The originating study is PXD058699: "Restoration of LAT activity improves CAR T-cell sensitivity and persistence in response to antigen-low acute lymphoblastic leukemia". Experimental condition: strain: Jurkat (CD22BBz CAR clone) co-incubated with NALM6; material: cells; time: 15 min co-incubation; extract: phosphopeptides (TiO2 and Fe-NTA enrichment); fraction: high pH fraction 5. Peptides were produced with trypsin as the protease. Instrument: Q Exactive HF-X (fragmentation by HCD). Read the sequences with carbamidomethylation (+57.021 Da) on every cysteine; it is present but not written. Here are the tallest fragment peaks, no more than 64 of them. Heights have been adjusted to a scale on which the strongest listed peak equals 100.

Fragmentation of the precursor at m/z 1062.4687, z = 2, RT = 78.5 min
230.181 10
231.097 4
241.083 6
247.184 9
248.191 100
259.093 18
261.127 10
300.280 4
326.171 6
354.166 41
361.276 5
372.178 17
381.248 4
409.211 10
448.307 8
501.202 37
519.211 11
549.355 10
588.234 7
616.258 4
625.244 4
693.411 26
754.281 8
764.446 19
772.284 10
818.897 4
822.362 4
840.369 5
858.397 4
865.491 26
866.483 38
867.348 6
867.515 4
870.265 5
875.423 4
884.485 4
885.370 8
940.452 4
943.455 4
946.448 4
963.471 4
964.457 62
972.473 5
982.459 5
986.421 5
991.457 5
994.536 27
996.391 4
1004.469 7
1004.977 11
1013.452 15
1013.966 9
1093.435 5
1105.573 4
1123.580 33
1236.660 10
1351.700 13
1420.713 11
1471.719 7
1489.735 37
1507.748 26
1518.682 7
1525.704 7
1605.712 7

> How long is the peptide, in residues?
Length: 19 residues.

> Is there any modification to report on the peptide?
Yes, namely oxidation on M4, phosphorylation on S6 and a SILAC label on K19.

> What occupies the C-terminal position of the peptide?
K, that is, lysine.

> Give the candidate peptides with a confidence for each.
1) EELM(+15.99)SS(+79.97)DLEETAGSTSIPK(+4.03) (probable)
2) EELM(+15.99)S(+79.97)SDLEETAGSTSIPK(+4.03) (outside chance)
Same sequence; the site is what is uncertain.

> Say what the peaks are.
230.181,y2-H2O
231.097,a2
241.083,b2-H2O
248.191,y2
259.093,b2
261.127,LM(+15.99) internal
354.166,b3-H2O
361.276,y3
372.178,b3
448.307,y4
501.202,b4-H2O
519.211,b4
549.355,y5
588.234,b5-H2O
693.411,y7
764.446,y8
865.491,y9
870.265,b7-H2O
994.536,y10
1105.573,y11-H2O
1123.580,y11
1236.660,y12
1351.700,y13
1420.713,y14-H3PO4
1507.748,y15-H3PO4
1518.682,y14
1605.712,y15

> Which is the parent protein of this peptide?
Nucleolar protein 56 (NOP56, O00567), residues 515 to 533.

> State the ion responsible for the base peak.
At m/z 248.191: y2, corresponding to the last 2 residues (PK), charge 1+.

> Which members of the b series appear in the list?
b2, b3 and b4.

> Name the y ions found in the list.
y2, y3, y4, y5, y7, y8, y9, y10, y11, y12, y13, y14 and y15.